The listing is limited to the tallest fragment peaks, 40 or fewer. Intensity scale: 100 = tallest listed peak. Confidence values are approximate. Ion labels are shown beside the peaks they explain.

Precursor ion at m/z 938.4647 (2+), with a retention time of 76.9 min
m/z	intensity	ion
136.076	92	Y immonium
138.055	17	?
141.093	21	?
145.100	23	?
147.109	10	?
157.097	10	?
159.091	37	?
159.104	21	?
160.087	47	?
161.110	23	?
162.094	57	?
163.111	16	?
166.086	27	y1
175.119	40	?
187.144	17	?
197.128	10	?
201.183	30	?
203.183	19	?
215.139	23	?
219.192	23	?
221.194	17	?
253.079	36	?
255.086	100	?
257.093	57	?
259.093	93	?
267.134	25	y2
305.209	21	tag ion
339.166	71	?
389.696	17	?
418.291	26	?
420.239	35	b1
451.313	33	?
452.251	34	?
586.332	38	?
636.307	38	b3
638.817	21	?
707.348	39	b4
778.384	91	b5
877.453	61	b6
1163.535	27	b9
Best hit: (+304.21)-DTDAAVGDNIGYITF [0.99]
PTMs: an iTRAQ 8-plex tag on the N-terminus
Molecular formula: C76[13C]7H126N19[15N]O29
Monoisotopic mass: 1874.9205 Da
Error: -3.0 ppm
Explained intensity: 31%
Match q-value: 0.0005
Species: Homo sapiens
Precursor neutral mass: 1874.915 Da
Cleavage: one end was not made by the enzyme

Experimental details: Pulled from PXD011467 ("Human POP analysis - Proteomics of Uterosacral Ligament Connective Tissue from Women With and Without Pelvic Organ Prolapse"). Organism(s): Homo sapiens. Sample details: material: uterosacral ligament connective tissue. Digested with trypsin. The instrument was Q Exactive.